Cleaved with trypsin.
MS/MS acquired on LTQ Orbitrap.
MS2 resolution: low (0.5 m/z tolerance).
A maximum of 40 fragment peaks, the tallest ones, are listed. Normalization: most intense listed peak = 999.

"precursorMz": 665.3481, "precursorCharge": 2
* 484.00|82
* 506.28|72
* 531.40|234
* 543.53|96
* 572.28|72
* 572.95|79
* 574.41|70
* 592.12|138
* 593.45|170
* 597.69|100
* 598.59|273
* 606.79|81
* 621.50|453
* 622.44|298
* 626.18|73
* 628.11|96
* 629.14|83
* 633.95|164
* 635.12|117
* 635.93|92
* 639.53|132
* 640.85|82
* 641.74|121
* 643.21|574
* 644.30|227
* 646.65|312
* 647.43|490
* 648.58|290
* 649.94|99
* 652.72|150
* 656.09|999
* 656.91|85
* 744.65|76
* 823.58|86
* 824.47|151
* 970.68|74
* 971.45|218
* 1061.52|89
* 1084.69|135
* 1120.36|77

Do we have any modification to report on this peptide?
Yes; a heavy SILAC label on K13.

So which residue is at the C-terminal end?
Lysine, K.

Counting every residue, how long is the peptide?
13 amino acid residues.

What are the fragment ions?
{"prec-H2O²⁺": 656.09, "y10": 971.45, "b5": 593.45, "y9": 824.47, "y11": 1084.69, "b11": 1120.36, "b4": 506.28}

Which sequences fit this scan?
NMLFSGTNIAAGK(+6)
Conf.: 0.99